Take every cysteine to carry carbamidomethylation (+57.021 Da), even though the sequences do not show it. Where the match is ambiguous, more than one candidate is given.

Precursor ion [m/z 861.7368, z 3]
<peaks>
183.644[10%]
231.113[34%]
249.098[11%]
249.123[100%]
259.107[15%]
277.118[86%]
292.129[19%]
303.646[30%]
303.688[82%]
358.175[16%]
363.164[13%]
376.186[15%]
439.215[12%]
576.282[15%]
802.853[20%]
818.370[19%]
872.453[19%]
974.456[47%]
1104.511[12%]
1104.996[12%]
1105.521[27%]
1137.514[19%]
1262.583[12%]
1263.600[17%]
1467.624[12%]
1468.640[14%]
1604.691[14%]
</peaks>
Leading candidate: EFVYQAIQHSDQYGVNQHYEK (confidence 90%)
Molecular formula: C116H163N31O37
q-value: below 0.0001
From protein: pyridoxal kinase (IGS65_008065, A0AAX1K207)
Protein positions: 234-254
Species: Streptococcus mutans
Neutral mass: 2582.189 Da
Ion assignments: 249.123 [a(2)]; 259.107 [b(2)-H2O]; 277.118 [b(2)]; 292.129 [internal YQ]; 358.175 [b(3)-H2O]; 363.164 [internal YQA]; 376.186 [b(3)]; 439.215 [y(3)]; 576.282 [y(4)]; 802.853 [y(13)++]; 818.370 [y(6)]; 974.456 [y(8)]; 1104.511 [y(18)++]; 1137.514 [y(9)]; 1467.624 [y(12)]; 1604.691 [y(13)]

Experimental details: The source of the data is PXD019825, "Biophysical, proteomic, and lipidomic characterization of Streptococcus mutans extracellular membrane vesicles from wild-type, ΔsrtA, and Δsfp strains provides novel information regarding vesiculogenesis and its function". This sample is of Streptococcus mutans serotype C origin. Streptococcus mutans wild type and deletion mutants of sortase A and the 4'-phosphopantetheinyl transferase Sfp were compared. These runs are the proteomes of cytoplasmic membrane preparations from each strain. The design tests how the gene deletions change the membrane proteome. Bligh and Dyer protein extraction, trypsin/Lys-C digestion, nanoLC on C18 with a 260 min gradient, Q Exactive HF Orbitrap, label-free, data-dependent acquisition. The sample: material: cytoplasmic membrane; medium: Terleckyj defined medium; genotype: wild type. The proteins underwent trypsin digestion. Instrument: Q Exactive HF.